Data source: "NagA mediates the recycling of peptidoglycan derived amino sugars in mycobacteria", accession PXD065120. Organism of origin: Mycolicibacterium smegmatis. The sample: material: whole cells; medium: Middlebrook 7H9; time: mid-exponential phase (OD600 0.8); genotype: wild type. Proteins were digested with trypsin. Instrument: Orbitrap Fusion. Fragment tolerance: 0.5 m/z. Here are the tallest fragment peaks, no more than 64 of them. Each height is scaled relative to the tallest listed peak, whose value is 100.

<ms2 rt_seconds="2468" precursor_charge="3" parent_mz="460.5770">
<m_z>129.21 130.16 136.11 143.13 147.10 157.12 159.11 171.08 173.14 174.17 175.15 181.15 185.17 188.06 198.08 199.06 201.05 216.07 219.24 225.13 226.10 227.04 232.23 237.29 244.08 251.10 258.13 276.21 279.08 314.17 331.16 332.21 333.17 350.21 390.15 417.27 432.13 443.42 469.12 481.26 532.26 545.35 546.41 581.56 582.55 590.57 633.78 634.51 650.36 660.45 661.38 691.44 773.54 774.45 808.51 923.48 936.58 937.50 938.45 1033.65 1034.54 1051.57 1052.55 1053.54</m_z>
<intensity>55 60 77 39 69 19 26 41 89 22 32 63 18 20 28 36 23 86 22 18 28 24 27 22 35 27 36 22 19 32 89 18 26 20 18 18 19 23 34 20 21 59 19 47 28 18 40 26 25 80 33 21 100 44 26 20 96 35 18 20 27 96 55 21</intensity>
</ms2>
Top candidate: ISQDYIDRLEK
Match confidence: almost certain
Modified residues: none; Chemical formula: C60H98N16O21; Theoretical neutral mass: 1378.7092 Da; Precursor neutral mass: 1378.709 Da
Ions assigned: y6 = 773.54, y8 = 1051.57, y7 = 936.58, y5++ = 331.16, a2 = 173.14, y5 = 660.45, imm Y = 136.11, y1 = 147.10, y4 = 545.35, y1-H2O = 129.21, y8 isotope = 1052.55, y6 isotope = 774.45, y10++ = 633.78, y7 isotope = 937.50, y7++ = 469.12, y5 isotope = 661.38, y8-NH3 = 1034.54, b2 = 201.05, y2 = 276.21, y4 isotope = 546.41, y9++ = 590.57